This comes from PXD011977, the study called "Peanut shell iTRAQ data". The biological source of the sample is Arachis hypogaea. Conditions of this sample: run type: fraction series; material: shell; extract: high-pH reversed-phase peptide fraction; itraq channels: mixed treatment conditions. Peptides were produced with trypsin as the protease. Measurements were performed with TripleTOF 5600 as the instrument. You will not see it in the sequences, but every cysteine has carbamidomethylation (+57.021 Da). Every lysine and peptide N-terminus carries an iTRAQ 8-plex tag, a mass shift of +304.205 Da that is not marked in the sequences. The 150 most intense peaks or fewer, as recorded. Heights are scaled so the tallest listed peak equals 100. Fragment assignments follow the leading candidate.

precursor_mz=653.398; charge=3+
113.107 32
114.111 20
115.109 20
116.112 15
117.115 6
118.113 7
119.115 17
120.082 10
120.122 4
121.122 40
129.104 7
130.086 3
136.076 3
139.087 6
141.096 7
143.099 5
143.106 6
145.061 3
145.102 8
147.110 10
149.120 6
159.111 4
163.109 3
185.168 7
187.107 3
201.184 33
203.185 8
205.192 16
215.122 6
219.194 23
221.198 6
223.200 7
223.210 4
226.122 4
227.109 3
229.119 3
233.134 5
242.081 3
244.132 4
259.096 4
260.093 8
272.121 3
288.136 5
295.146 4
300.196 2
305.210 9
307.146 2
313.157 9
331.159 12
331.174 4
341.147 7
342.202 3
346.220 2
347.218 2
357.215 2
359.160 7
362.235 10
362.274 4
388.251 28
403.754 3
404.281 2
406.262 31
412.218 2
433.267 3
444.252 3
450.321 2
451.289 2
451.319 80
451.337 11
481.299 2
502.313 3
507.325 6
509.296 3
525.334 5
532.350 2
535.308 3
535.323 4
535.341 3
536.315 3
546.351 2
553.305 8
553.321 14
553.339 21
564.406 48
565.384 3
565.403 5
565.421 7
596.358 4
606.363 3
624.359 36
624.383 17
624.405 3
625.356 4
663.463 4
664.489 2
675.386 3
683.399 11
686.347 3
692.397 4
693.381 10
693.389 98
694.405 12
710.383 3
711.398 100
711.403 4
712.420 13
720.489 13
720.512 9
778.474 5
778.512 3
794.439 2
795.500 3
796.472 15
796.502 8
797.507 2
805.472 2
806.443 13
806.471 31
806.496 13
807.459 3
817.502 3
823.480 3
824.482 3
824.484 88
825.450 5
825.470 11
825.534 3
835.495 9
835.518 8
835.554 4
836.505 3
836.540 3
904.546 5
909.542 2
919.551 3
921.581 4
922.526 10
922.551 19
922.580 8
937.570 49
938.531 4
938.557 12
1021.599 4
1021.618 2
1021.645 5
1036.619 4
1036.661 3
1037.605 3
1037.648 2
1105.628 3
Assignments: 451.319 -> y1 +K; 564.406 -> y2 +I; 663.463 -> y3 +V; 720.489 -> y4 +G; 835.518 -> y5 +N(+0.98); 922.551 -> y6 +S; 1021.618 -> y7 +V; 624.405 -> y9^2+ +LI; 406.262 -> b1 +T; 553.321 -> b2 +F; 624.359 -> b3 +A; 711.398 -> b4 +S; 824.482 -> b5 +L; 937.570 -> b6 +I; 1036.619 -> b7 +V; 904.546 -> y6-H2O; 502.313 -> y7-H2O^2+; 535.323 -> b2-H2O; 606.363 -> b3-H2O; 693.389 -> b4-H2O; 806.471 -> b5-H2O; 919.551 -> b6-H2O; 525.334 -> a2; 683.399 -> a4; 159.111 -> internal-VS-CO; 187.107 -> internal-VS; 305.210 -> intact tag; 113.107 -> reporter; 114.111 -> reporter; 115.109 -> reporter; 116.112 -> reporter; 117.115 -> reporter; 118.113 -> reporter; 119.115 -> reporter; 120.122 -> reporter; 121.122 -> reporter
Proposed sequence: TFASLIVSN(+0.98)GVIK (0.99)
Molecular formula: C76[13C]14H152N20[15N]2O25; Calculated monoisotopic mass: 1957.1709 Da; Backbone bonds with an ion: 12 of 12; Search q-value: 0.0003; Neutral mass: 1957.172 Da